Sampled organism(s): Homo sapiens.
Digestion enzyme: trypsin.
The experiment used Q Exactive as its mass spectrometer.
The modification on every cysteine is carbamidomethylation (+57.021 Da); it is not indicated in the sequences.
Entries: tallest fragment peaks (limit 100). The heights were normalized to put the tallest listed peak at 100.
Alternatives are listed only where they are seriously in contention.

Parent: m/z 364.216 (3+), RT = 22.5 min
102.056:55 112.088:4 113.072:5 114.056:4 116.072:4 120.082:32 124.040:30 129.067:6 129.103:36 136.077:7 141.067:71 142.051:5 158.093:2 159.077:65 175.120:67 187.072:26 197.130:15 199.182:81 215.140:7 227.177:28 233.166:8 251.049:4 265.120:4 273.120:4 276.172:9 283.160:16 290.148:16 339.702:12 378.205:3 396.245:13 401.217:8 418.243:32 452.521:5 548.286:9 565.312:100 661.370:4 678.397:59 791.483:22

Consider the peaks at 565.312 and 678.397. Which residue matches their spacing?
For a gap of 113.085, the match is leucine or isoleucine (L/I), with residue mass 113.084.

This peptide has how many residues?
Residues: 9.

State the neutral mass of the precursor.
Applying (m/z − 1.00728) × 3 yields 1089.626 Da.

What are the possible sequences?
GEILIFKDR (prob. 0.99)

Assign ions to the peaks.
E immonium at 102.056 | R-NH3 immonium at 112.088 | F immonium at 120.082 | y1-NH3 at 158.093 | a2 at 159.077 | y1 at 175.120 | b2 at 187.072 | int. IL-CO at 199.182 | int. IL at 227.177 | y2-NH3 at 273.120 | int. FK at 276.172 | y4²⁺ at 283.160 | y2 at 290.148 | y5²⁺ at 339.702 | y6²⁺ at 396.245 | y3-NH3 at 401.217 | y3 at 418.243 | y4-NH3 at 548.286 | y4 at 565.312 | y5-NH3 at 661.370 | y5 at 678.397 | y6 at 791.483

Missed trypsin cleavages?
1 skipped, after K7.

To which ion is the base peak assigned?
Peak at m/z 565.312, assigned y4: the last 4 residues (FKDR), charge 1+.

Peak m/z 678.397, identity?
The peak at m/z 678.397 is the ion y5, which here means the last 5 residues (IFKDR), charge 1+.

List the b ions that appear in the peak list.
b2.